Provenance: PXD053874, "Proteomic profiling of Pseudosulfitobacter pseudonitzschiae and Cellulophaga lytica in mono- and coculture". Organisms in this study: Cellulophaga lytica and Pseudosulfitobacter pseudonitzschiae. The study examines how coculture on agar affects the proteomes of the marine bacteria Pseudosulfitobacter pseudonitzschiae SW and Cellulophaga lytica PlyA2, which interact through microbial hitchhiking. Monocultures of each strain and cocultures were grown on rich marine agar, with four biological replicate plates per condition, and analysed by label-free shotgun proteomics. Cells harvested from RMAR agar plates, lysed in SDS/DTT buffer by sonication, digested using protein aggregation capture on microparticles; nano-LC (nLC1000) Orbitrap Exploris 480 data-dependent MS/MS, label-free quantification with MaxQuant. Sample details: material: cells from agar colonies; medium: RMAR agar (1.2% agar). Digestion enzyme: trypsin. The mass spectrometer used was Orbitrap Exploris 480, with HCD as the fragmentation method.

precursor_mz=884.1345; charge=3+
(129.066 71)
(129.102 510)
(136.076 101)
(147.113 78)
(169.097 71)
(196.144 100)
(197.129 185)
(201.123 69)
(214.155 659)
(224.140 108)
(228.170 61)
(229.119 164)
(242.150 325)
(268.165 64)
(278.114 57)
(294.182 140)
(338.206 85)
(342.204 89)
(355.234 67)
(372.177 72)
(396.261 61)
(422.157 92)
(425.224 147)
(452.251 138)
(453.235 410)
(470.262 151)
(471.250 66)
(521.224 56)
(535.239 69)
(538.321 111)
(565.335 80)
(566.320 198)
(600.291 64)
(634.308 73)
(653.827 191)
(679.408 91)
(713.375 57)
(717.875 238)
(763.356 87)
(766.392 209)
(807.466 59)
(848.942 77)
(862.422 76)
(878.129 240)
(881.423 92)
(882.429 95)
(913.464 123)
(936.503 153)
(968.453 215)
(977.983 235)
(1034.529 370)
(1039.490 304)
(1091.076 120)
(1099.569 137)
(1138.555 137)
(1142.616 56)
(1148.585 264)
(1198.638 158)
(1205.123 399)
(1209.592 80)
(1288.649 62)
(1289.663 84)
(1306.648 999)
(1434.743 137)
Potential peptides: {"QIIDILEEYVKPAVASDGGNIMFK": "99%"}
PTMs: none
Matched intensity: 90%
Peak identities:
mz,ion
129.102,y1-H2O+
136.076,Imm-Y
147.113,y1+
169.097,internal-PA
201.123,internal-ID-CO
214.155,a2+
224.140,b2-H2O+
228.170,internal-VK
229.119,internal-ID
242.150,b2+
268.165,internal-PAV
294.182,y2+
338.206,b3-NH3+
342.204,internal-IID
355.234,b3+
372.177,internal-LEE
396.261,internal-VKPA
422.157,internal-EEY
425.224,y3+
452.251,b4-H2O+
453.235,b4-NH3+
470.262,b4+
521.224,internal-EEYV
535.239,internal-LEEY
565.335,b5-H2O+
566.320,b5-NH3+
653.827,y13++
679.408,b6-NH3+
717.875,y14++
766.392,y7+
807.466,b7-H2O+
848.942,y16++
878.129,p-H2O+++
881.423,y8+
882.429,y8+ isotope
913.464,y17++
936.503,b8-H2O+
968.453,y9+
977.983,y18++
1034.529,y19++
1039.490,y10+
1091.076,y20++
1099.569,b9-H2O+
1138.555,y11+
1148.585,y21++
1198.638,b10-H2O+
1205.123,y22++
1209.592,y12+
1288.649,y13-H2O+
1289.663,y13-H2O+ isotope
1306.648,y13+
1434.743,y14+